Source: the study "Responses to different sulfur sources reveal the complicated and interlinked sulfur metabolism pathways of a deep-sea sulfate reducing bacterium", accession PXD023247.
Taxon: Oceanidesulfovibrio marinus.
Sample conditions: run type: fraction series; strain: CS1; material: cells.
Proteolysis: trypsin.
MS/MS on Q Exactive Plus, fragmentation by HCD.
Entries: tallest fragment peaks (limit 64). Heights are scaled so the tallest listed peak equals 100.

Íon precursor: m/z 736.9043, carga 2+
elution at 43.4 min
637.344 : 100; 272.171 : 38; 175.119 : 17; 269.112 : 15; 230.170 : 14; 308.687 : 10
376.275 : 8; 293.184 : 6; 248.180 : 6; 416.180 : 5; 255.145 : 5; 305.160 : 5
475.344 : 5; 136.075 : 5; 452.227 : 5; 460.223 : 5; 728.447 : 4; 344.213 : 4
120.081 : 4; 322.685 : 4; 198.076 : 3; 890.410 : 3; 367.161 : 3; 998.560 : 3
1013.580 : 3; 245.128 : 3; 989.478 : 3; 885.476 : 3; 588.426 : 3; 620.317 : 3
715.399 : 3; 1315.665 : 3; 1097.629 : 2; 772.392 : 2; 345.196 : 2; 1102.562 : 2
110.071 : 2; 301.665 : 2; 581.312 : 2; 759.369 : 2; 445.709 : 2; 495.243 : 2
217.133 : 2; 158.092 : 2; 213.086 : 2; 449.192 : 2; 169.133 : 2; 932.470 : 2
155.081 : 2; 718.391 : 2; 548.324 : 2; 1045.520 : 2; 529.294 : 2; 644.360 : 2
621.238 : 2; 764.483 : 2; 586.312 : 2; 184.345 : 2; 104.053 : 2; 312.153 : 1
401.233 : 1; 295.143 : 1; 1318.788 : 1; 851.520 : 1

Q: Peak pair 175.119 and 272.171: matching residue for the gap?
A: The residue mass of proline (P) is 97.053, which matches the gap of 97.052.

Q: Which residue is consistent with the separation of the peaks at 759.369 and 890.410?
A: gap=131.041; residue=methionine (M); residue mass=131.040

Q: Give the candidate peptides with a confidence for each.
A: (tmt)-DDEAVMVLVPR [99%]

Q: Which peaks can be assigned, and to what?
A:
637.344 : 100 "?"; 272.171 : 38 "y2"; 175.119 : 17 "y1"; 269.112 : 15 "?"; 230.170 : 14 "whole tag"; 308.687 : 10 "?"
376.275 : 8 "?"; 293.184 : 6 "?"; 248.180 : 6 "?"; 416.180 : 5 "?"; 255.145 : 5 "y2-NH3"; 305.160 : 5 "?"
475.344 : 5 "?"; 136.075 : 5 "?"; 452.227 : 5 "?"; 460.223 : 5 "b2"; 728.447 : 4 "?"; 344.213 : 4 "?"
120.081 : 4 "?"; 322.685 : 4 "?"; 198.076 : 3 "?"; 890.410 : 3 "b6"; 367.161 : 3 "?"; 998.560 : 3 "?"
1013.580 : 3 "y9"; 245.128 : 3 "?"; 989.478 : 3 "b7"; 885.476 : 3 "?"; 588.426 : 3 "?"; 620.317 : 3 "?"
715.399 : 3 "?"; 1315.665 : 3 "?"; 1097.629 : 2 "?"; 772.392 : 2 "?"; 345.196 : 2 "b1"; 1102.562 : 2 "b8"
110.071 : 2 "?"; 301.665 : 2 "?"; 581.312 : 2 "?"; 759.369 : 2 "b5"; 445.709 : 2 "?"; 495.243 : 2 "?"
217.133 : 2 "?"; 158.092 : 2 "y1-NH3"; 213.086 : 2 "?"; 449.192 : 2 "?"; 169.133 : 2 "?"; 932.470 : 2 "?"
155.081 : 2 "?"; 718.391 : 2 "?"; 548.324 : 2 "?"; 1045.520 : 2 "?"; 529.294 : 2 "?"; 644.360 : 2 "?"
621.238 : 2 "?"; 764.483 : 2 "?"; 586.312 : 2 "?"; 184.345 : 2 "?"; 104.053 : 2 "Imm-M"; 312.153 : 1 "?"
401.233 : 1 "?"; 295.143 : 1 "?"; 1318.788 : 1 "?"; 851.520 : 1 "?"

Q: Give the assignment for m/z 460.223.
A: That's b2 at m/z 460.223, in other words the first 2 residues (DD), charge 1+.

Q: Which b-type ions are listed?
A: b1, b2, b5, b6, b7 and b8.

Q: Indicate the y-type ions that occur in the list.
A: y1, y2 and y9.

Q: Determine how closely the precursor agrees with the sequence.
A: +2.2 ppm, based on a calculated m/z of 736.9027.